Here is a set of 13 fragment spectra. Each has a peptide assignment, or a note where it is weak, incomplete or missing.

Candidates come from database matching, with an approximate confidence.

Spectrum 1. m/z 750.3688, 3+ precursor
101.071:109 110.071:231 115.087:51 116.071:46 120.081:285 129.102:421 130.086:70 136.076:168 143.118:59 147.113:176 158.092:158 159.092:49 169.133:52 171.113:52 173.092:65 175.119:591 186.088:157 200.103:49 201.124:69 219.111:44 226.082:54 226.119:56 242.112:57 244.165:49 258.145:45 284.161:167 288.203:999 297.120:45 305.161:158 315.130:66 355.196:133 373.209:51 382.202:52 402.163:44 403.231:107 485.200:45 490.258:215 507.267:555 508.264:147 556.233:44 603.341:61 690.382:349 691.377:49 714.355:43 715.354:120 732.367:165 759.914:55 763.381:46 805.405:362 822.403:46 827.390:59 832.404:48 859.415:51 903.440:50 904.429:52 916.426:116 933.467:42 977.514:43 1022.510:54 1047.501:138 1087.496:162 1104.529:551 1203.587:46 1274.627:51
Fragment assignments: y(1) +R = 175.119, y(2) +I = 288.203, y(3) +D = 403.231, y(4) +S = 490.258, y(5) +L = 603.341, y(6) +S = 690.382, y(7) +D = 805.405, y(8) +Q = 933.467, y(9) +N = 1047.501, y(10) +G = 1104.529, y(11) +V = 1203.587, y(12) +A = 1274.627, b(2) +LS = 201.124, b(4) +TA = 373.209, b(9) = 832.404, b(10) +A = 903.440, y(1)-NH3 = 158.092, y(8)-NH3 = 916.426, y(10)-NH3 = 1087.496, b(3)-H2O = 284.161, b(4)-H2O = 355.196, internal-AV-CO = 143.118, internal-AV = 171.113, internal-TA = 173.092, internal-GAA = 200.103, imm(Q) = 101.071
Matches:
* LSTAVTDSGAAAVGNQDSLSDIR at M+1 (secure)
Bonds covered: 16 of 22

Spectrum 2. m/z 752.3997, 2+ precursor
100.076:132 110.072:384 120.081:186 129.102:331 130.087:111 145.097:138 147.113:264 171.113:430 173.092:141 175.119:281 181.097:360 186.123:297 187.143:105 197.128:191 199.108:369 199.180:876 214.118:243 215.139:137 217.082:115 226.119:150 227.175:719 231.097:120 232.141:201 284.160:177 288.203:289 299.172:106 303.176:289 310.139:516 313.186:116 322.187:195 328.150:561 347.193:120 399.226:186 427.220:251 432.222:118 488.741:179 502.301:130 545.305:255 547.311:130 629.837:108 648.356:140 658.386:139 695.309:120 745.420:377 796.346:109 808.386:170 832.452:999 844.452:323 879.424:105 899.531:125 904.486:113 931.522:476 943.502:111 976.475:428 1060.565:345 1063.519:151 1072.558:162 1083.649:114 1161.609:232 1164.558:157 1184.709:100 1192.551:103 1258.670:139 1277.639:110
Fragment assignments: y(1) +K = 147.113, y(3) +GE(+14.02) = 347.193, y(5) +SI = 547.311, y(6) +T = 648.356, y(7) +C(+57.02) = 808.386, y(8) +A = 879.424, y(9) +P = 976.475, y(9)²⁺ = 488.741, y(10) +S = 1063.519, y(11) +T = 1164.558, y(12) +L = 1277.639, b(2) +LI = 227.175, y(1)-H2O = 129.102, y(1)-NH3 = 130.087, a(2) = 199.180, internal-LTSP = 399.226
Matches:
* LILTSPAC(+57.02)TSIGE(+14.02)K (probable)
Mass error: -11.0 ppm
Bonds covered: 10 of 13

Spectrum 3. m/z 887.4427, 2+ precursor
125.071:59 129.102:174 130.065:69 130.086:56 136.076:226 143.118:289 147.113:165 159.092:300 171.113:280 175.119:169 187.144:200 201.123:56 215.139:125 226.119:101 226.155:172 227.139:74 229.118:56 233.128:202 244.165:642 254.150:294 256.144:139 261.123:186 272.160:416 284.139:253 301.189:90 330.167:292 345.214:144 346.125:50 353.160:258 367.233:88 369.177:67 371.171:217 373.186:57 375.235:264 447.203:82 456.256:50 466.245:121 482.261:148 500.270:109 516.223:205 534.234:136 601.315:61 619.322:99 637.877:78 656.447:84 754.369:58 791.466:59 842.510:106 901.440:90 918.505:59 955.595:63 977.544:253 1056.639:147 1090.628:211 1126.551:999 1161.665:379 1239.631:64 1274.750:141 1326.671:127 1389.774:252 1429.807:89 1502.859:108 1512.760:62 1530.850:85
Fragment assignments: y(1) +R = 175.119, y(3) +SL = 375.235, y(6) +YTD = 754.369, y(7) +F = 901.440, y(9) +PQ = 1126.551, y(10) +I = 1239.631, y(11) +S = 1326.671, y(12) +W = 1512.760, b(2) +YP = 261.123, b(3) +W = 447.203, b(4) +S = 534.234, b(4)-H2O = 516.223, a(2) = 233.128, internal-PWS-H2O = 353.160, internal-PWS = 371.171, internal-PQF = 373.186, imm(Y) = 136.076, imm(W) = 159.092
Matches:
* YPWSIPQFYTDSLR at M+1 (secure)
Bonds covered: 8 of 13

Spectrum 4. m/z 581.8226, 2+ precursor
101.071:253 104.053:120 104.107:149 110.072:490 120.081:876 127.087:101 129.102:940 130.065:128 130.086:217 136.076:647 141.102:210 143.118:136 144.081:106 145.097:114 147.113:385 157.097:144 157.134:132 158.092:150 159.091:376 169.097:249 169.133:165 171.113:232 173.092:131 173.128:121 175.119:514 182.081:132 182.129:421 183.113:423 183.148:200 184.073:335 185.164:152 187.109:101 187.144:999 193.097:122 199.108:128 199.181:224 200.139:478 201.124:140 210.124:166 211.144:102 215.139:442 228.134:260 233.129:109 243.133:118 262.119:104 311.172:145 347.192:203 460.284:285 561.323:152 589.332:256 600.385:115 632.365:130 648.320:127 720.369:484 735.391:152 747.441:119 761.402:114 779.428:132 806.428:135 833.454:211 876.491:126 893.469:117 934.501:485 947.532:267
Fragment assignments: y(1) +R = 175.119, y(4) +ALT = 460.284, y(5) +E = 589.332, y(6) +M = 720.369, y(7) +I = 833.454, y(8) +T = 934.501, b(2) +QV = 228.134, y(1)-NH3 = 158.092, b(2)-H2O = 210.124, b(3)-H2O = 311.172, a(1) = 101.071, a(2) = 200.139, imm(M) = 104.053
Matches:
* QVTIMEALTR at M+1 (secure)
Bonds covered: 6 of 9

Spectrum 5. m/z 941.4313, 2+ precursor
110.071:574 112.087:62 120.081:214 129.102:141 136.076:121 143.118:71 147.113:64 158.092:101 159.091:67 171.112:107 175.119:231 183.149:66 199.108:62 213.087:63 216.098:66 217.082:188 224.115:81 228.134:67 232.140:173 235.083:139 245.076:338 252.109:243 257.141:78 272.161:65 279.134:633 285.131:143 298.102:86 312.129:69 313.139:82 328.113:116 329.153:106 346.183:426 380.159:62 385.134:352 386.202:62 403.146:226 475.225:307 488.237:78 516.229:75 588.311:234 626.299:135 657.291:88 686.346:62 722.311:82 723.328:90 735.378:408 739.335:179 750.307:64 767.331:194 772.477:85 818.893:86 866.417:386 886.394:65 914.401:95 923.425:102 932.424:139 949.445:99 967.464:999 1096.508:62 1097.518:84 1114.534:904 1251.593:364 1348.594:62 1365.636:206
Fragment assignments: y(1) +R = 175.119, y(2) +G = 232.140, y(3) +N = 346.183, y(4) +E = 475.225, y(5) +I = 588.311, y(6) +F = 735.378, y(7) +M = 866.417, y(8) +T = 967.464, y(9) +F = 1114.534, y(10) +H = 1251.593, y(10)²⁺ = 626.299, y(11) +N = 1365.636, y(14)²⁺ +TGL = 818.893, b(2) +DE = 245.076, b(4) +TG = 403.146, b(5) +L = 516.229, b(7) +NH = 767.331, b(8) +F = 914.401, y(1)-NH3 = 158.092, y(3)-NH3 = 329.153, b(3)-H2O = 328.113, b(4)-H2O = 385.134, b(7)-NH3 = 750.307, a(2) = 217.082, a(5) = 488.237, a(7) = 739.335, p-NH3²⁺ = 932.424, internal-GL-CO = 143.118, internal-GL = 171.112, internal-NH-CO = 224.115, internal-LN = 228.134, internal-NH = 252.109, internal-TGL = 272.161, internal-TGLN = 386.202, imm(H) = 110.071, imm(R-NH3) = 112.087, imm(F) = 120.081
Matches:
* DETGLNHFTMFIENGR at M+1 (secure)
Bonds covered: 13 of 15

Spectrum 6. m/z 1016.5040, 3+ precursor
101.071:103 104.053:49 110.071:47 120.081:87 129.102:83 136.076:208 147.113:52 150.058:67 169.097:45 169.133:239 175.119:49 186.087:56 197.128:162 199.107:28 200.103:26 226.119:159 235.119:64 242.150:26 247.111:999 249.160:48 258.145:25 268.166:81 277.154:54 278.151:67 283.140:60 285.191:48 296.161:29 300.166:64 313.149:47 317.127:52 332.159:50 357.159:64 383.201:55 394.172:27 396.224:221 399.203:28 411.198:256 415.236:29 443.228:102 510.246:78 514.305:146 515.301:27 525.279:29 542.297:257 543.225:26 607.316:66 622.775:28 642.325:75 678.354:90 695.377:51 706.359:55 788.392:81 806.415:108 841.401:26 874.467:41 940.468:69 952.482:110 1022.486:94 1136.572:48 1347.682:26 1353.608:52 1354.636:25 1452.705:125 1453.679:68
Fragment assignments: y(1) +K = 147.113, y(6) = 788.392, y(10)²⁺ = 622.775, b(2) +YL = 277.154, b(8) = 874.467, y(1)-H2O = 129.102, y(2)-NH3 = 258.145, b(11)-H2O²⁺ = 607.316, a(2) = 249.160, imm(Q) = 101.071, imm(F) = 120.081, imm(Y) = 136.076
Matches:
* YLLEQAVGDNKFEVPVPEDDPEWTQK at M+1 (uncertain)

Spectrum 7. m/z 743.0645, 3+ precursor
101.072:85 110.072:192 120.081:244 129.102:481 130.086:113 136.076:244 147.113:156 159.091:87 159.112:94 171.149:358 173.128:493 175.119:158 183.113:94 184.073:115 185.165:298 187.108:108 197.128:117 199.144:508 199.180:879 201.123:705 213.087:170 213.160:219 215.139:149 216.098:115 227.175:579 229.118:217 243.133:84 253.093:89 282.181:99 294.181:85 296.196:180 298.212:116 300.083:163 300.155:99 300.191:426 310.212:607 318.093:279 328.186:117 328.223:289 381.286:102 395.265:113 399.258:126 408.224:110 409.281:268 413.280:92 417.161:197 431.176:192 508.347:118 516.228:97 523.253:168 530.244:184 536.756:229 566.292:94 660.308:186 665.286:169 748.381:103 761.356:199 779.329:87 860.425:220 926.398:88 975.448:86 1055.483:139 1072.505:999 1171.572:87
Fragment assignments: y(1) +K = 147.113, y(2) +F = 294.181, y(3) +N = 408.224, y(4) +D = 523.253, y(5) +H = 660.308, y(6) +T = 761.356, y(7) +V = 860.425, y(8) +D = 975.448, y(9) +P = 1072.505, y(9)²⁺ = 536.756, y(10) +V = 1171.572, b(2) +LL = 227.175, b(3) +T = 328.223, y(1)-H2O = 129.102, y(1)-NH3 = 130.086, y(9)-NH3 = 1055.483, b(3)-H2O = 310.212, b(4)-H2O = 409.281, b(5)-H2O = 508.347, a(2) = 199.180, internal-VV-CO = 171.149, internal-TV-CO = 173.128, internal-TV-H2O = 183.113, internal-VI-CO = 185.165, internal-VP = 197.128, internal-VV = 199.144, internal-TV = 201.123, internal-PD = 213.087, internal-VI = 213.160, internal-LT = 215.139, internal-ID = 229.118, internal-HD = 253.093, internal-TVV-H2O = 282.181, internal-VVV = 298.212, internal-DSD-H2O = 300.083, internal-TVV = 300.191, internal-DSD = 318.093, internal-VID = 328.186, internal-TVVV = 399.258, internal-DSDV = 417.161, internal-IDSD = 431.176, internal-PDVTHD = 665.286, imm(H) = 110.072, imm(F) = 120.081
Matches:
* LLTVVVIDSDVPDVTHDNFK at M+1 (secure)
Bonds covered: 12 of 19

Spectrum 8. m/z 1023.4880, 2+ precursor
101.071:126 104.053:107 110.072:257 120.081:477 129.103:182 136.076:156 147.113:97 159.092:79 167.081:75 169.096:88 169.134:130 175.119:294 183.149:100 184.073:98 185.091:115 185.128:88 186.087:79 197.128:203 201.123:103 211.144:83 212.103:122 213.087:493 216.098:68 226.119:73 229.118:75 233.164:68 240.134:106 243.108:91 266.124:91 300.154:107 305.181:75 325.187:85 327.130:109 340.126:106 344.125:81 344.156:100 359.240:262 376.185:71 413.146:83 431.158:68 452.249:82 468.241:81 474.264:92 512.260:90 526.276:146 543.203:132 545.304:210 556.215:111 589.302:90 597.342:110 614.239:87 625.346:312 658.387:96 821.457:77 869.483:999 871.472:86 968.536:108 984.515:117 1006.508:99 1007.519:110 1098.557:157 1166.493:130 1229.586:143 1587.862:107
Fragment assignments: y(1) +R = 175.119, y(3) +LA = 359.240, y(4) +D = 474.264, y(5) +A = 545.304, y(6) +I = 658.387, y(8) +PN = 869.483, y(9) +D = 984.515, y(10) +N = 1098.557, y(11) +M = 1229.586, internal-IAD = 300.154, internal-PNI = 325.187, internal-NDP = 327.130, imm(M) = 104.053
Matches:
* GLPDM(+15.99)SSLMNDPNIADLAR (probable)
* GLPDMSSLM(+15.99)NDPNIADLAR (outside chance)
Mass error: +2.8 ppm
Bonds covered: 9 of 18

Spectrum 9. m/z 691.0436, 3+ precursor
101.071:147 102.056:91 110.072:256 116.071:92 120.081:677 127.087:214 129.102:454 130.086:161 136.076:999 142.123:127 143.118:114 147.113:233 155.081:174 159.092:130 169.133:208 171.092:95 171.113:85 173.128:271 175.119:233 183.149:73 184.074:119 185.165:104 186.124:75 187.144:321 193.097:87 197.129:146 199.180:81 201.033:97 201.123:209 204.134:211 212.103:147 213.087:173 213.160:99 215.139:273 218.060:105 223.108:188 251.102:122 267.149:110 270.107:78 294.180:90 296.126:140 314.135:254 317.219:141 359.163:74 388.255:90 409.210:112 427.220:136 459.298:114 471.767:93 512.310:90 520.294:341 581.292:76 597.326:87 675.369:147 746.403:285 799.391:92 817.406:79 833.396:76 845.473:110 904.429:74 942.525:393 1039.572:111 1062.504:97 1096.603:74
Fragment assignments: y(1) +K = 147.113, y(2) +G = 204.134, y(3) +L = 317.219, y(4) +A = 388.255, y(5) +A = 459.298, y(7) +TD = 675.369, y(8) +A = 746.403, y(9) +V = 845.473, y(10) +P = 942.525, y(10)²⁺ = 471.767, y(11) +P = 1039.572, y(11)²⁺ = 520.294, y(12) +G = 1096.603, b(2) +LT = 215.139, b(4) +PD = 427.220, y(1)-H2O = 129.102, y(1)-NH3 = 130.086, y(2)-H2O = 186.124, b(2)-H2O = 197.129, b(3)-H2O = 294.180, b(4)-H2O = 409.210, a(2) = 187.144, internal-GP-CO = 127.087, internal-LG-CO = 143.118, internal-GP = 155.081, internal-LG = 171.113, internal-PD = 213.087, internal-TPD-H2O = 296.126, internal-TPD = 314.135, internal-PPVATD = 581.292, internal-PDTLLG = 597.326, imm(Y) = 136.076
Matches:
* LTPDTLLGYGPPVATDAALGK at M+1 (secure)
Bonds covered: 13 of 20

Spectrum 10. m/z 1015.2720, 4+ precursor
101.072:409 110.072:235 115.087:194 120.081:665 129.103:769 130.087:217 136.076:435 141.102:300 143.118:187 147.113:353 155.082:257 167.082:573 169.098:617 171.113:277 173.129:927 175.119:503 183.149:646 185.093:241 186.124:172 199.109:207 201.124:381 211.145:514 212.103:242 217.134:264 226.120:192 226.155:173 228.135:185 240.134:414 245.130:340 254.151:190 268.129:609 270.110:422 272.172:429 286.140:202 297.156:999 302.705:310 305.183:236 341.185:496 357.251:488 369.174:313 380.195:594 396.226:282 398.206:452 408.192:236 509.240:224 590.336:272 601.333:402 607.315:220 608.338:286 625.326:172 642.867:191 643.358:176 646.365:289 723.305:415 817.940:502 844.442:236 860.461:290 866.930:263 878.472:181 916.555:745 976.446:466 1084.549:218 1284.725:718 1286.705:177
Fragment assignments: y(1) +K = 147.113, y(3) +PL = 357.251, y(8) = 916.555, y(12) = 1284.725, y(12)²⁺ = 642.867, y(26)²⁺ = 1286.705, b(7) = 723.305, b(10) +PGV = 976.446, y(1)-H2O = 129.103, y(1)-NH3 = 130.087, b(7)-H3PO4 = 625.326, b(10)-H3PO4 = 878.472, internal-APG = 226.120, internal-PAA = 240.134, internal-PGV = 254.151, internal-PST-H2O = 268.129, internal-PGD = 270.110, internal-PST = 286.140, internal-PAQ = 297.156, internal-PAQV = 396.226, internal-TPAQ = 398.206, internal-PFY = 408.192, internal-PFYT = 509.240, imm(Q) = 101.072, imm(F) = 120.081, imm(Y) = 136.076
Matches:
* KTSS(+79.97)PAAPGVPFYTPAQVPAAGTPLPSTPGDVPTLFTPLK at M+2 (uncertain)
* KTS(+79.97)SPAAPGVPFYTPAQVPAAGTPLPSTPGDVPTLFTPLK at M+2 (outside chance)
* KTSS(+79.97)PAAPGVPFYTPAQ(+0.98)VPAAGTPLPSTPGDVPTLFTPLK at M+1 (outside chance)

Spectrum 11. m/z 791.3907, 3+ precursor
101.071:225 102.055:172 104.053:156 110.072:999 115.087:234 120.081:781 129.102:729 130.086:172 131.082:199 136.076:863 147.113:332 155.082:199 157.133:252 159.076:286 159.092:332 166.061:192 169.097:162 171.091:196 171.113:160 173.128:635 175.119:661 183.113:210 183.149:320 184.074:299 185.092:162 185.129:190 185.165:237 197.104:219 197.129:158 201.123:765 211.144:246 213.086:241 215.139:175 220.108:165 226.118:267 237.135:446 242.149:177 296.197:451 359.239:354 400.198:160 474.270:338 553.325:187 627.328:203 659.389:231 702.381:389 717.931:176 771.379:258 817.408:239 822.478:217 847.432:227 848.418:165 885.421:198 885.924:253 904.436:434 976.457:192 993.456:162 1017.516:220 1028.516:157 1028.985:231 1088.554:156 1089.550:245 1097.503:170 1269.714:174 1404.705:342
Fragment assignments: y(1) +R = 175.119, y(4) +HQI = 553.325, y(6) +MY = 847.432, y(7) +E = 976.457, y(8) +L = 1089.550, b(2) +VH = 237.135, b(3) +Y = 400.198, b(5) +NL = 627.328, imm(Q) = 101.071, imm(E) = 102.055, imm(M) = 104.053, imm(H) = 110.072, imm(Y) = 136.076
Matches:
* VHYNLPMSPLELEMYHQIR at M+2 (favoured)
* VHYN(+0.98)LPMSPLELEMYHQIR at M+1 (outside chance)

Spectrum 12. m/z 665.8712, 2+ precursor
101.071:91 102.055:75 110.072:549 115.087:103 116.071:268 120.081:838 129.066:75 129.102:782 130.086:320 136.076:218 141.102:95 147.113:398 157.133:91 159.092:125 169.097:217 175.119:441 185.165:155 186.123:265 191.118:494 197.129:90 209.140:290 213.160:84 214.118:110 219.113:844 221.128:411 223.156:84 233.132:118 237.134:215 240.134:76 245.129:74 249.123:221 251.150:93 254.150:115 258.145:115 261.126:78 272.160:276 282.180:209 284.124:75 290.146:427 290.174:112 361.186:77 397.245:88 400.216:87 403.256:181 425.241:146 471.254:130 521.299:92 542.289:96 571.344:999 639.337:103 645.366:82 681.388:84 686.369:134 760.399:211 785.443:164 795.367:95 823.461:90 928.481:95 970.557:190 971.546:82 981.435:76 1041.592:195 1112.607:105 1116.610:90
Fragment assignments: y(1) +K = 147.113, y(2) +E(+14.02) = 290.174, y(3) +L = 403.256, y(5) +PA = 571.344, y(6) +D = 686.369, y(7) +V = 785.443, y(9) +GK = 970.557, b(2) +FA = 219.113, b(3) +A = 290.146, b(4) +A = 361.186, b(7) +GKV = 645.366, b(8) +D = 760.399, b(10) +PA = 928.481, b(11) +L = 1041.592, b(11)²⁺ = 521.299, y(1)-H2O = 129.102, y(1)-NH3 = 130.086, y(2)-H2O = 272.160, a(2) = 191.118, internal-AG-CO = 101.071, internal-AG = 129.066, internal-PA-CO = 141.102, internal-PA = 169.097, internal-GK = 186.123, internal-AAA = 214.118, internal-PAL = 282.180, internal-DPA = 284.124, internal-GKVD = 400.216, internal-PALE(+14.02) = 425.241, imm(F) = 120.081
Matches:
* FAAAGKVDPALE(+14.02)K (probable)
Mass error: -1.1 ppm
Bonds covered: 9 of 12

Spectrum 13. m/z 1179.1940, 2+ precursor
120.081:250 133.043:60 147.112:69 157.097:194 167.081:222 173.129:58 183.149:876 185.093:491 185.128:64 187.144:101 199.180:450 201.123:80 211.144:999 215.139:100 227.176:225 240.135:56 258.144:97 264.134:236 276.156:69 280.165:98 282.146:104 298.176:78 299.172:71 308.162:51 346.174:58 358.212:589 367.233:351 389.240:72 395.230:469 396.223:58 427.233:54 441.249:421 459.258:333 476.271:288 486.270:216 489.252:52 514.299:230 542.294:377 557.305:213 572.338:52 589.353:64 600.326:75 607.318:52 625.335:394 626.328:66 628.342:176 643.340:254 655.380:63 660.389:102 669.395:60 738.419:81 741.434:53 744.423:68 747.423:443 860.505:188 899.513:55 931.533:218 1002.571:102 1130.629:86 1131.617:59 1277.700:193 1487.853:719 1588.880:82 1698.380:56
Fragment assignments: y(1) +K = 147.112, y(2) +E = 276.156, y(3) +L = 389.240, y(4) +S = 476.271, y(5) +L = 589.353, y(6) +A = 660.389, y(7) +S = 747.423, y(8) +I = 860.505, y(9) +A = 931.533, y(10) +A = 1002.571, y(11) +Q = 1130.629, y(12) +F = 1277.700, y(14) +PI = 1487.853, y(14)²⁺ = 744.423, y(15) +T = 1588.880, b(2) +LI = 227.176, y(2)-H2O = 258.144, y(5)-NH3 = 572.338, y(11)-NH3²⁺ = 557.305, a(2) = 199.180, internal-PSP-H2O = 264.134, internal-IPS-H2O = 280.165, internal-PSP = 282.146, internal-IPS = 298.176, internal-FTP = 346.174, internal-PLF = 358.212, internal-IPSP = 395.230, internal-PLFT = 459.258, internal-PIFQ = 486.270, internal-PSPLF = 542.294, internal-PIFQAA = 628.342, internal-PSPLFT = 643.340, internal-PLFTPI = 669.395, imm(F) = 120.081
Matches:
* LIPSPLFTPIFQAAISALSLEK at M+1 (probable)
Bonds covered: 15 of 21

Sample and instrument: In terms of species, the sample is from Neurospora crassa. The sample was digested using trypsin. The instrument used was Q Exactive.